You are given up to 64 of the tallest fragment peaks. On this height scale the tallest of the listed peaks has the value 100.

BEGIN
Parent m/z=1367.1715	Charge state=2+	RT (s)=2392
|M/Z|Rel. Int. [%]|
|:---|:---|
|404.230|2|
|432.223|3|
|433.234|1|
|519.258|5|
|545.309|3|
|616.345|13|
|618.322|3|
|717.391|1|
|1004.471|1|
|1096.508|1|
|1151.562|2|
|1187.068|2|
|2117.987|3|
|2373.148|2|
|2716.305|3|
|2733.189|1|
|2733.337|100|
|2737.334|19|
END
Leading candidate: AAAFAIAPSVTIDNDASNDATVVEASGR
Reliability: 90%
Modified residues: none | Chemical formula: C115H185N33O44 | Calculated monoisotopic mass: 2732.3253 Da | Precursor error: +1.1 ppm | Matched intensity: 84% | Bond coverage: 7 of 27 | Protein match: Bifunctional uridylyltransferase/uridylyl-removing enzyme (glnD, B8GWX0) | Location: 827-854 | Neutral mass: 2732.328 Da | Residues whose order the peaks leave open: A1-F4, P8-T21, E24-R28
Assignments: 404.230 is a5+ | 432.223 is b5+ | 519.258 is y5+ | 545.309 is b6+ | 616.345 is b7+ | 618.322 is y6+ | 717.391 is y7+ | 1151.562 is y23++ | 1187.068 is y24++ | 2117.987 is y21+ | 2373.148 is y24+ | 2733.337 is precursor+

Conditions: Sample species: Caulobacter vibrioides NA1000. Experimental condition: strain: NA1000; material: whole cells. Peptides were produced with trypsin as the protease. Which instrument? timsTOF Pro.